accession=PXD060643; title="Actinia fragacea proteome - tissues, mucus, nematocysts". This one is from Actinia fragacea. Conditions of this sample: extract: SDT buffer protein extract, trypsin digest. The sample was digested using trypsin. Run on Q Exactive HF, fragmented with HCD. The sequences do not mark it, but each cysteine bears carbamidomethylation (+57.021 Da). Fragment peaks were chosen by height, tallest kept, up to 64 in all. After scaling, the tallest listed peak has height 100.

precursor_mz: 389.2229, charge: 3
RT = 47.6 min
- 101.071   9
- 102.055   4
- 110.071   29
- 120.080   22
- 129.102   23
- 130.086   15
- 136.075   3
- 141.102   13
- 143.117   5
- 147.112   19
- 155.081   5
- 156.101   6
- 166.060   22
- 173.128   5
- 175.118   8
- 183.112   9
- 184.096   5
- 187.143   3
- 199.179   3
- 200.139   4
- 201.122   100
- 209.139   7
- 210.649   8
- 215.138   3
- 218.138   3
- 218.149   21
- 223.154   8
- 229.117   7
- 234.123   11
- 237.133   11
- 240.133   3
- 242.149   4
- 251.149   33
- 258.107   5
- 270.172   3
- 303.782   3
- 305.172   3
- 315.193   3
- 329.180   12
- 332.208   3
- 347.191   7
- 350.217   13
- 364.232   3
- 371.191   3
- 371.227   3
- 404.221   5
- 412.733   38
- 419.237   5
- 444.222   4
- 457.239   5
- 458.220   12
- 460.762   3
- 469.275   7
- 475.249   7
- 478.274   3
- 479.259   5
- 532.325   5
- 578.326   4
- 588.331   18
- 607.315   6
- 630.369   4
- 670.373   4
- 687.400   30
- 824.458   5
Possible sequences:
* DLIHVLQEAK (secure, 99%)
Formula: C52H88N14O16
Precursor error: -2.9 ppm
Precursor neutral mass: 1164.647 Da
Marked peaks: 101.071 is imm Q; 102.055 is imm E; 110.071 is imm H; 129.102 is y1-H2O; 130.086 is y1-NH3; 147.112 is y1; 200.139 is y2-H2O; 201.122 is a2; 209.139 is int HV-CO; 218.149 is y2; 223.154 is int IH-CO; 229.117 is b2; 237.133 is int HV; 240.133 is b4++; 242.149 is int LQ; 251.149 is int IH; 258.107 is int QE; 329.180 is y3-H2O; 347.191 is y3; 350.217 is int IHV; 364.232 is int LIH; 371.191 is int LQE; 404.221 is y7-NH3++; 412.733 is y7++; 457.239 is y4-H2O; 458.220 is y4-NH3; 460.762 is y8-NH3++; 469.275 is y8++; 475.249 is y4; 478.274 is int HVLQ; 479.259 is b4; 578.326 is b5; 588.331 is y5; 670.373 is y6-NH3; 687.400 is y6; 824.458 is y7